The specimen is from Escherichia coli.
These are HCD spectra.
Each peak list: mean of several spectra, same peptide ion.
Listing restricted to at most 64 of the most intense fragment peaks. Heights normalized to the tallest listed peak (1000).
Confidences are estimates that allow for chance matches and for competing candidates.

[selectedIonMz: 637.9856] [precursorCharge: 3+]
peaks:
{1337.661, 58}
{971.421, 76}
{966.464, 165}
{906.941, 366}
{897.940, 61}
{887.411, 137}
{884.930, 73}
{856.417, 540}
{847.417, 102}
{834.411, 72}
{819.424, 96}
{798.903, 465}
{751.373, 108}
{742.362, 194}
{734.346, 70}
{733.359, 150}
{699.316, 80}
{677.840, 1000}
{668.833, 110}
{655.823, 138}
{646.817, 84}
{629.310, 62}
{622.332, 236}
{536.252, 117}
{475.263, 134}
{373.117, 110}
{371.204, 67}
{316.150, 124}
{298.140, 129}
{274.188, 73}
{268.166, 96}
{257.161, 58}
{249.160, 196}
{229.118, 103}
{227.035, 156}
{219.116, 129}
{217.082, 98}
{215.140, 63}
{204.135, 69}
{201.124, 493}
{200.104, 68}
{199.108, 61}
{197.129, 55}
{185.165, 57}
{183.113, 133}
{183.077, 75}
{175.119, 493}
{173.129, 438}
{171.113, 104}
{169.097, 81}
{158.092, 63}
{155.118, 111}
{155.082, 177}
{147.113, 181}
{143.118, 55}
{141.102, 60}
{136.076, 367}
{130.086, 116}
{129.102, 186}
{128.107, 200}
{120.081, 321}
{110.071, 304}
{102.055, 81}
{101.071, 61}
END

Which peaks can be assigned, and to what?
102.055 (immonium E), 120.081 (immonium F), 143.118 (internal GL-CO), 155.082 (internal PG), 158.092 (y(1)-NH3), 171.113 (internal GL), 173.129 (a(2)), 175.119 (y(1)), 183.113 (b(2)-H2O), 201.124 (b(2)), 217.082 (internal TD), 229.118 (internal DI), 257.161 (y(2)-NH3), 268.166 (internal PGL), 274.188 (y(2)), 298.140 (b(3)-H2O), 316.150 (b(3)), 371.204 (y(3)-NH3), 475.263 (y(4)), 622.332 (y(5)), 733.359 (y(6)-H2O), 742.362 (y(14)++), 751.373 (y(6)), 798.903 (y(15)++), 819.424 (a(8)), 834.411 (y(7)-H2O), 847.417 (b(8)), 856.417 (y(16)++), 897.940 (y(17)-H2O++), 906.941 (y(17)++), 966.464 (y(9))

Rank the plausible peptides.
VTDIEPGLVGGTEFSNVR plus a sodium ion in place of a proton (+21.982 Da), site not determined, very high

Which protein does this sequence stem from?
NADP-dependent 3-hydroxy acid dehydrogenase YdfG (ydfG, P39831), residues 172 to 189.